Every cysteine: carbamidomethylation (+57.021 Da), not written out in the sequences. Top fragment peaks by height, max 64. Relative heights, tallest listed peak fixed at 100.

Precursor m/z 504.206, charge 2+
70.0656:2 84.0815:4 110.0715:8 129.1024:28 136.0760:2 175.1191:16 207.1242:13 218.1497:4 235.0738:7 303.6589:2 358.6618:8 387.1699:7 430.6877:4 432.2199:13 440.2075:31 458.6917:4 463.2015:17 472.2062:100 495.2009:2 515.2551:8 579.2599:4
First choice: M[Oxidation]SGHM[Oxidation]GAER 0.99
PTMs: oxidation on M1 and oxidation on M5 | Explained intensity: 63% | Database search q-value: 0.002 | Source protein: Large ribosomal subunit protein uL3 (rplC, Q88QN5) | Residues: 161-169 | Precursor neutral mass: 1006.397 Da | Residues the ladder does not order: G6-E8
Fragment annotation: 472.2062 parent-CH4SO^2; 175.1191 y1; 432.2199 y4; 110.0715 immonium H; 358.6618 y6^2; 515.2551 y5-CH4SO; 235.0738 b2; 387.1699 y7^2; 430.6877 y8^2; 579.2599 y5; 495.2009 parent-H2O^2

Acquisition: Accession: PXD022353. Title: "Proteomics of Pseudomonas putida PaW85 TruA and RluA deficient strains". The sample was prepared from Pseudomonas putida KT2440. Recorded for this sample: strain: PaW85 (KT2440 isogenic); material: whole cells; genotype: wild type; medium: M9 glucose + casamino acids; time: mid-log phase. Digestion: trypsin. The mass spectrometer was LTQ Orbitrap XL.